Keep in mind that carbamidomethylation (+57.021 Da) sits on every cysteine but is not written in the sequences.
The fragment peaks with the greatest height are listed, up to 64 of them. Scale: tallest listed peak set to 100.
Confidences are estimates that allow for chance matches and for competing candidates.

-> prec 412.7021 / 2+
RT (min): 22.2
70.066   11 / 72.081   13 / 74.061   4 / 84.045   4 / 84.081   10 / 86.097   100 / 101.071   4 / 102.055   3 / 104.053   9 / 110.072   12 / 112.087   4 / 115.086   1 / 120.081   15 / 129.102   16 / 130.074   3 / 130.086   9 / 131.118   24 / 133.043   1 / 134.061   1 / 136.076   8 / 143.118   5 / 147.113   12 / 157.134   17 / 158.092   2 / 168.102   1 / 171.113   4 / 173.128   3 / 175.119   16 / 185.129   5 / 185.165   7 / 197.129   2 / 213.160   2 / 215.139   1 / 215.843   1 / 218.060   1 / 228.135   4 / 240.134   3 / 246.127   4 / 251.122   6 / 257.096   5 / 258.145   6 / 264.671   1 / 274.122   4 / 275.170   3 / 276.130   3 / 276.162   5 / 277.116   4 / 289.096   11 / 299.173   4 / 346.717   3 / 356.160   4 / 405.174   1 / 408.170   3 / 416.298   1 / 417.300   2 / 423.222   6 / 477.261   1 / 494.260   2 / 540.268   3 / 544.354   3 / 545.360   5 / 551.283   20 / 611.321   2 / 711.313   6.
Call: LCGAFEK - 99%
Error: -0.2 ppm
Share of listed intensity explained: 52%
Backbone bonds with an ion: 5 of 6
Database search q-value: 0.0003
Protein: Metallo-beta-lactamase domain-containing protein (FRAAL1504, Q0RQL4)
Matched peaks:
70.066   11 (unknown) / 72.081   13 (unknown) / 74.061   4 (unknown) / 84.045   4 (immonium E-H2O) / 84.081   10 (immonium K-NH3) / 86.097   100 (immonium L/I) / 101.071   4 (unknown) / 102.055   3 (immonium E) / 104.053   9 (unknown) / 110.072   12 (unknown) / 112.087   4 (unknown) / 115.086   1 (unknown) / 120.081   15 (immonium F) / 129.102   16 (y1-H2O) / 130.074   3 (unknown) / 130.086   9 (y1-NH3) / 131.118   24 (unknown) / 133.043   1 (immonium C(cam)) / 134.061   1 (unknown) / 136.076   8 (unknown) / 143.118   5 (unknown) / 147.113   12 (y1) / 157.134   17 (unknown) / 158.092   2 (unknown) / 168.102   1 (unknown) / 171.113   4 (unknown) / 173.128   3 (unknown) / 175.119   16 (unknown) / 185.129   5 (unknown) / 185.165   7 (unknown) / 197.129   2 (unknown) / 213.160   2 (unknown) / 215.139   1 (unknown) / 215.843   1 (unknown) / 218.060   1 (CG internal) / 228.135   4 (unknown) / 240.134   3 (unknown) / 246.127   4 (a2) / 251.122   6 (unknown) / 257.096   5 (unknown) / 258.145   6 (y2-H2O) / 264.671   1 (unknown) / 274.122   4 (b2) / 275.170   3 (unknown) / 276.130   3 (unknown) / 276.162   5 (unknown) / 277.116   4 (FE internal) / 289.096   11 (CGA internal) / 299.173   4 (unknown) / 346.717   3 (unknown) / 356.160   4 (y6^2+) / 405.174   1 (GAFE internal) / 408.170   3 (unknown) / 416.298   1 (unknown) / 417.300   2 (unknown) / 423.222   6 (y3) / 477.261   1 (unknown) / 494.260   2 (y4) / 540.268   3 (unknown) / 544.354   3 (unknown) / 545.360   5 (unknown) / 551.283   20 (y5) / 611.321   2 (unknown) / 711.313   6 (y6).

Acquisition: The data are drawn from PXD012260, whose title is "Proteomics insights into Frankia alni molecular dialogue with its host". Taxon: Frankia alni ACN14a. The sample: strain: ACN14a. Digestion was done with trypsin. Acquisition was done on Q Exactive.